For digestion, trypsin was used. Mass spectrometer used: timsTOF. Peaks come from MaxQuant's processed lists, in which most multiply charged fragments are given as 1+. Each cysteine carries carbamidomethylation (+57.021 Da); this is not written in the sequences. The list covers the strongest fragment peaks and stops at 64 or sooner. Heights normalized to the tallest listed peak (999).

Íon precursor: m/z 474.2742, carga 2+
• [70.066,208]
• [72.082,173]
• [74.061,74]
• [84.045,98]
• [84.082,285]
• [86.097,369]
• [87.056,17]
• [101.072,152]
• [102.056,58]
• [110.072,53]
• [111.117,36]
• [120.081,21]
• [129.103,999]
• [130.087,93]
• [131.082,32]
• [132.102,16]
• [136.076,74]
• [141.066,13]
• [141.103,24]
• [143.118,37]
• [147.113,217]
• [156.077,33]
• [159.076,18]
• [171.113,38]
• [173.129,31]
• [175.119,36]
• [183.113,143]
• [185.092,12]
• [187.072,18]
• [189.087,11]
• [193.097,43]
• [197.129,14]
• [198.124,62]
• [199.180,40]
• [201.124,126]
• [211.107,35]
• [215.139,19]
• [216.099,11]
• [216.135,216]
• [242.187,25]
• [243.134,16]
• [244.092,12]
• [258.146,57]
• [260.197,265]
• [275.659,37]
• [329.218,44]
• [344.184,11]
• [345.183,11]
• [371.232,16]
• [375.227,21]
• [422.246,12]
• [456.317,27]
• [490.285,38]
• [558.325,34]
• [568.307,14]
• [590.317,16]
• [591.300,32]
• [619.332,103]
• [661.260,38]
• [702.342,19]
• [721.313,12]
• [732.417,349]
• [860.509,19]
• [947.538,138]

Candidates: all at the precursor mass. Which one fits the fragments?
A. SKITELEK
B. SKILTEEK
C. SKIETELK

Option C. Per candidate, the matched b and y ions number 6 for A, 6 for B and 8 for C.

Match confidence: 99%
Ion assignments: 147.113 y1; 260.197 y2; 490.285 y4; 619.332 y5; 732.417 y6; 860.509 y7; 216.135 b2; 329.218 b3; 129.103 y1-H2O; 130.087 y1-NH3; 242.187 y2-H2O; 371.232 y3-H2O; 422.246 y7-NH3++; 198.124 b2-H2O; 947.538 prec; 344.184 int. IET; 74.061 imm T; 84.045 imm E-H2O; 84.082 imm K-NH3; 86.097 imm L/I; 102.056 imm E